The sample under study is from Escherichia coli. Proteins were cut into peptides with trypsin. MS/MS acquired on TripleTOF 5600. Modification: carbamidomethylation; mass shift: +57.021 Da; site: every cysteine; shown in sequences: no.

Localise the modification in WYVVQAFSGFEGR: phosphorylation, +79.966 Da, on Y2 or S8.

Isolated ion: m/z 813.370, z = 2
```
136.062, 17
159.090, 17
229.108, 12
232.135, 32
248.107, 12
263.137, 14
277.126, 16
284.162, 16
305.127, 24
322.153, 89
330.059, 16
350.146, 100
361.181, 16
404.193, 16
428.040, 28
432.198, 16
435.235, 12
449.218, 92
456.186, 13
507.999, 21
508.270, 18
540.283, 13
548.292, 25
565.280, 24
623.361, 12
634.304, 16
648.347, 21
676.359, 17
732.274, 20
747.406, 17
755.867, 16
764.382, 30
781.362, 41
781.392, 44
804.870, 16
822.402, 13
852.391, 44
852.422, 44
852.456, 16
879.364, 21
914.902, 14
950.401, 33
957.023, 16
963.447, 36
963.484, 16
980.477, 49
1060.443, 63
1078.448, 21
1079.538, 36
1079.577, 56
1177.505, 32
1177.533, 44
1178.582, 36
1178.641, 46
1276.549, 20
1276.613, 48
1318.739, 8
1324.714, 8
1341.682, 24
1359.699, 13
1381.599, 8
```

The evidence from b2 at 350.146, b3 at 449.218 and y10 at 1177.505 fits S8 and not Y2. The residue carrying it is S8: WYVVQAFS[+79.9663]GFEGR.

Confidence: 0.99
Explained peaks:
b2 350.146
b3 449.218
a2 322.153
y9-H2O 1060.443
y9-H3PO4 980.477
y8-H3PO4 852.391
y7-H3PO4 781.362
y10-H3PO4 1079.538
y11-H3PO4 1178.582
y10 1177.505
p-H3PO4 2+ 764.382
b4 548.292
y5 565.280
y12-H3PO4 1341.682
y9 1078.448
y6 732.274
y11 1276.549
immonium W 159.090
y6-H3PO4 634.304
y3 361.181
b8-H3PO4 963.484
YV internal 263.137